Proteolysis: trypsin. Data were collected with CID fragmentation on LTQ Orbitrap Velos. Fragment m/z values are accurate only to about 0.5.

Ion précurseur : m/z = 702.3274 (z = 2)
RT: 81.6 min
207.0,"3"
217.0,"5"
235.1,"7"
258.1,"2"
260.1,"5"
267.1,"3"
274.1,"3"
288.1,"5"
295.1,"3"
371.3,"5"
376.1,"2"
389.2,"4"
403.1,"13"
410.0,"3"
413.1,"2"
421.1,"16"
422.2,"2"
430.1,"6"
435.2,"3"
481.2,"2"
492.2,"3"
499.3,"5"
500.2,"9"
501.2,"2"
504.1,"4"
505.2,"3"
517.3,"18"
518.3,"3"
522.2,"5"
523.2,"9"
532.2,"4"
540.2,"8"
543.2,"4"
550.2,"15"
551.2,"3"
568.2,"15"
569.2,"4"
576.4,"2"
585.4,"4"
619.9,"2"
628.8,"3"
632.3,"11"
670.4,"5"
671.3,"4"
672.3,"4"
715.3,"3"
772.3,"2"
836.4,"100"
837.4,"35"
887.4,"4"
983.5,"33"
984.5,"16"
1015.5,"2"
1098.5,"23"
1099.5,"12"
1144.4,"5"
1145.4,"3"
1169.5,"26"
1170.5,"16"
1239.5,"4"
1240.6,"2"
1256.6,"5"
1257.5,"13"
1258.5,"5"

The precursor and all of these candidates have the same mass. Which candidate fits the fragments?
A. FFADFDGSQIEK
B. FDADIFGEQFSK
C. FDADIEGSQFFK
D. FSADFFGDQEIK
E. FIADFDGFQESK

D
Series b and y, matched ions: 9 for A, 4 for B, 4 for C, 22 for D and 4 for E.

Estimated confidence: near certain, 99%
Explained peaks: 207.0 (a2), 217.0 (b2-H2O), 235.1 (b2), 260.1 (y2), 288.1 (b3-H2O), 371.3 (y3-H2O), 389.2 (y3), 403.1 (b4-H2O), 421.1 (b4), 422.2 (b4 iso1), 492.2 (y8++), 499.3 (y4-H2O), 500.2 (y4-NH3), 501.2 (y4-NH3 iso1), 517.3 (y4), 518.3 (y4 iso1), 540.2 (a5), 550.2 (b5-H2O), 568.2 (b5), 569.2 (b5 iso1), 585.4 (y10++), 628.8 (y11++), 632.3 (y5), 715.3 (b6), 772.3 (b7), 836.4 (y7), 837.4 (y7 iso1), 887.4 (b8), 983.5 (y8), 984.5 (y8 iso1), 1015.5 (b9), 1098.5 (y9), 1099.5 (y9 iso1), 1144.4 (b10), 1145.4 (b10 iso1), 1169.5 (y10), 1170.5 (y10 iso1), 1256.6 (y11), 1257.5 (b11), 1258.5 (b11 iso1)